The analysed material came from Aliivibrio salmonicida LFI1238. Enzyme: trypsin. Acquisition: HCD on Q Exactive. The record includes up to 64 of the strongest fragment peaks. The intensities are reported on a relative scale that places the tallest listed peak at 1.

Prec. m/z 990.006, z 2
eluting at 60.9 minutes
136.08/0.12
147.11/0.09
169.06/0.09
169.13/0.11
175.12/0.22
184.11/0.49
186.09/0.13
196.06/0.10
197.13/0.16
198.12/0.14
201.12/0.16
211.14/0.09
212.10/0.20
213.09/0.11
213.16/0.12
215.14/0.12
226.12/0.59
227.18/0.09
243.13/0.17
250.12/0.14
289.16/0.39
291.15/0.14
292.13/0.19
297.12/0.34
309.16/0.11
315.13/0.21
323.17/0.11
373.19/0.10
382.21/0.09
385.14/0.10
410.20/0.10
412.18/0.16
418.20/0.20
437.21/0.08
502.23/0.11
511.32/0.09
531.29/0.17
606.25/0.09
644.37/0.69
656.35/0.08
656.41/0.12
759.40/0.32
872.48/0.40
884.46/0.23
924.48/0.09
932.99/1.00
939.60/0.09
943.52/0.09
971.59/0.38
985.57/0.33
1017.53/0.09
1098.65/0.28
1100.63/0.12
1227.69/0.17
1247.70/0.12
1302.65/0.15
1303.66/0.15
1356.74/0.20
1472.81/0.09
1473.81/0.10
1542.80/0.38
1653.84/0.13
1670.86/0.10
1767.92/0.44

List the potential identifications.
NPPQGEEELLLDLLENR, 0.99

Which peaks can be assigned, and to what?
{"y1": 175.12, "a2": 184.11, "internal QG": 186.09, "internal PQ-CO": 198.12, "b2": 212.10, "internal EL-CO": 215.14, "internal PQ": 226.12, "internal LL": 227.18, "internal EL": 243.13, "y2": 289.16, "b3-H2O": 291.15, "b3-NH3": 292.13, "internal QGE-H2O": 297.12, "b3": 309.16, "internal QGE": 315.13, "internal PPQ": 323.17, "internal PQGE": 412.18, "y3": 418.20, "b4": 437.21, "y4": 531.29, "b6-NH3": 606.25, "y5": 644.37, "y6": 759.40, "y7": 872.48, "y15²⁺": 884.46, "y16²⁺": 932.99, "y8": 985.57, "y9": 1098.65, "y10": 1227.69, "y11": 1356.74, "y13": 1542.80, "y14-NH3": 1653.84, "y14": 1670.86, "y15": 1767.92}

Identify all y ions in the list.
y1, y2, y3, y4, y5, y6, y7, y8, y9, y10, y11, y13, y14, y15 and y16.

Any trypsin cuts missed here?
There are none.